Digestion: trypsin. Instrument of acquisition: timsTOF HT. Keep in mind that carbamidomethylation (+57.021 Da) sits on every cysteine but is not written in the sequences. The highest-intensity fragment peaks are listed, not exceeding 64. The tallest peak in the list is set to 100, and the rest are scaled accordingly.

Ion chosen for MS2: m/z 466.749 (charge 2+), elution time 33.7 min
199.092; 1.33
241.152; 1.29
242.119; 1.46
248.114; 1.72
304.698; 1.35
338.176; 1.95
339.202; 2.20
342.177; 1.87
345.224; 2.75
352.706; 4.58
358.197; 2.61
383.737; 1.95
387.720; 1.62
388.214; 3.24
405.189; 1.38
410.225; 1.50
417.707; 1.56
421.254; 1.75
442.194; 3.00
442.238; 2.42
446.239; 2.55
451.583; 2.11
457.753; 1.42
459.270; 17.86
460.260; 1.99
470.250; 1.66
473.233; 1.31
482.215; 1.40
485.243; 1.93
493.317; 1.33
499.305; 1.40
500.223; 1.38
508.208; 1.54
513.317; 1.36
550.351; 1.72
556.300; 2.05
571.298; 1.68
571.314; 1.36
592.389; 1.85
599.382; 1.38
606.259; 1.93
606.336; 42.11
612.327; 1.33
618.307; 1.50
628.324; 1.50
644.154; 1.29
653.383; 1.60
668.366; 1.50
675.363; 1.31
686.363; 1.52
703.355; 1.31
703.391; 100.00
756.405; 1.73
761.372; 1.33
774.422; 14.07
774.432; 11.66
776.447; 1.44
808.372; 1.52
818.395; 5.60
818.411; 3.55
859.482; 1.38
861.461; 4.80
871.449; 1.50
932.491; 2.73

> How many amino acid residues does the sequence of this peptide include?
A total of 9 residues.

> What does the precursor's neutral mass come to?
Using (m/z − 1.00728) × 2, the mass is 931.483 Da.

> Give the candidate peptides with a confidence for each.
ASAPFNLGR (0.99)

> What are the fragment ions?
345.224 y3, 459.270 y4, 606.336 y5, 703.391 y6, 774.422 y7, 387.720 y7++, 861.461 y8, 442.238 y4-NH3, 686.363 y6-NH3, 457.753 precursor-H2O++